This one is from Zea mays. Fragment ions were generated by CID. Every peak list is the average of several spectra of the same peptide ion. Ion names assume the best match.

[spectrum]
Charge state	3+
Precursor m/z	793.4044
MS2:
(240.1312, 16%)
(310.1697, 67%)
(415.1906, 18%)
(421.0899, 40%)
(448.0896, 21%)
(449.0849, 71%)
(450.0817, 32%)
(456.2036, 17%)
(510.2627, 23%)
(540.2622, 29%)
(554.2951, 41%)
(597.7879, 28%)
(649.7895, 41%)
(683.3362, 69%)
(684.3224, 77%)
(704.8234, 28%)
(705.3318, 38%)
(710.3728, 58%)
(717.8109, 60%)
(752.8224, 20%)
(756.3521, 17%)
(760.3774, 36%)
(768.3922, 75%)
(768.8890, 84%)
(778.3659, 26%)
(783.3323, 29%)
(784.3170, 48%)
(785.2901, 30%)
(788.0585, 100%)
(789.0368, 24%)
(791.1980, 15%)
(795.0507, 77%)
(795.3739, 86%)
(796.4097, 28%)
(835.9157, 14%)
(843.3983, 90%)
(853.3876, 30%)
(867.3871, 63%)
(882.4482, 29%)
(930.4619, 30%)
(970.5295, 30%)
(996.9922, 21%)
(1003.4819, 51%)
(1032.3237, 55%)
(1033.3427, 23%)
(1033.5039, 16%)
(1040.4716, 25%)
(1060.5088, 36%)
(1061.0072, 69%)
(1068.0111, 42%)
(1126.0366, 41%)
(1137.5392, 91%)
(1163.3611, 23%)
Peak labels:
510.2627 → y4
710.3728 → y6 +TV
970.5295 → y8 +FL
768.3922 → y13++
882.4482 → y15++ +ID
1061.0072 → y18++ +EDI
843.3983 → b7
540.2622 → b9++ +VH
704.8234 → b12++ +NSQ
778.3659 → b13++ +F
1003.4819 → b17++
1068.0111 → b18++ +E
930.4619 → y16-NH3++
240.1312 → b2-H2O
705.3318 → b12++ isotope
768.8890 → y13++ isotope
Top hit: KEEDIIDVHNSQFLTVHEPK
Chance of being right: 0.99
Runners-up: n/a
Elemental formula: C105H164N28O35
Theoretical neutral mass: 2377.1914 Da
Bond coverage: 10 of 19
Order not fixed by the main ion series: K1-E2, E3-I5, I6-D7, V8-H9, N10-Q12, T15-V16, P19-K20